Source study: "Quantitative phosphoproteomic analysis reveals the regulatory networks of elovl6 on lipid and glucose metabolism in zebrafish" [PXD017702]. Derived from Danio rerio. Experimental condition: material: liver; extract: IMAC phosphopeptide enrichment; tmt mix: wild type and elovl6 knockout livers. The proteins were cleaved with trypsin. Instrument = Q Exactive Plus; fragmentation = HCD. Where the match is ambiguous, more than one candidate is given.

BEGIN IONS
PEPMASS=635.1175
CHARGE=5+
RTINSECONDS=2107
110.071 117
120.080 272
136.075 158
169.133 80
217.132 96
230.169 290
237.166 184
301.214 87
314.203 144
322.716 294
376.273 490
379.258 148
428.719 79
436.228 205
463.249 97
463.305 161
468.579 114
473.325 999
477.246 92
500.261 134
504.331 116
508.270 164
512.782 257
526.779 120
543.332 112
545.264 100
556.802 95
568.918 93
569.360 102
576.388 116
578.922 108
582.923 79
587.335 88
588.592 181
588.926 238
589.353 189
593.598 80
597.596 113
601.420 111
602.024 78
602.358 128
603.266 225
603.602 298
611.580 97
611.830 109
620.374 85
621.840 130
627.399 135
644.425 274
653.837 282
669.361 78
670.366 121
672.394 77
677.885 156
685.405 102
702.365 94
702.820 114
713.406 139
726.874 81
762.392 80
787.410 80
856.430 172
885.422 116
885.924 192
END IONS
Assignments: 110.071 is immonium H, 120.080 is immonium F, 230.169 is tag ion, 237.166 is y2(2+), 376.273 is y1, 473.325 is y2, 587.335 is internal DGGK(tmt), 620.374 is y8-H3PO4(2+), 653.837 is b9-H3PO4(2+), 669.361 is y8(2+), 672.394 is b4-H3PO4, 677.885 is y9-H3PO4(2+), 685.405 is y4, 702.365 is b10-H3PO4(2+), 702.820 is b9(2+), 713.406 is y10-H3PO4(2+), 726.874 is y9(2+), 762.392 is y10(2+)
First choice: (tmt)-M(ox)IIS(ph)PERHDPFADGGK(tmt)T(ph)PDPK(tmt)
ID confidence: fairly confident
Molecular formula: C125[13C]12H220N31[15N]3O45P2S
Mass error: +0.9 ppm
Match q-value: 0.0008
Source protein: Splicing factor 3B subunit 1 (sf3b1, F1QQZ1)
Organism: Danio rerio
Order taken from the database: M1-D9, P10-F11, G14-T17, P18-D19